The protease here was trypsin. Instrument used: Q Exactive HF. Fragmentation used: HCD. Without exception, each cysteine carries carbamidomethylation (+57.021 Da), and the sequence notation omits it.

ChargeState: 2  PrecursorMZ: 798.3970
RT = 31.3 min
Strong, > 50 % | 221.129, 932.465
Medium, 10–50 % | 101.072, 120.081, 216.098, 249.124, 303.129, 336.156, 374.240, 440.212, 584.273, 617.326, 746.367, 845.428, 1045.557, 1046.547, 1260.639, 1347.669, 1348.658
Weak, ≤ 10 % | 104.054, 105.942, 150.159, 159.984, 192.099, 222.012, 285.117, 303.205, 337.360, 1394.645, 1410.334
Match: TFSSQISVENEAGVK
Reliability: confident
Mods: none
Molecular formula: C68H110N18O26
Precursor mass error: -2.8 ppm
Matched intensity: 78%
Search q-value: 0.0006
Residues whose order the peaks leave open: T1-F2, S4-Q5, N10-E11, G13-K15
Assignments: immonium Q 101.072, immonium F 120.081, internal SQ 216.098, a2 221.129, b2 249.124, internal SSQ-H2O 285.117, internal SSQ 303.129, y3 303.205, b3 336.156, y4 374.240, y6 617.326, y7 746.367, y8 845.428, y9 932.465, y10 1045.557, y12 1260.639, y13 1347.669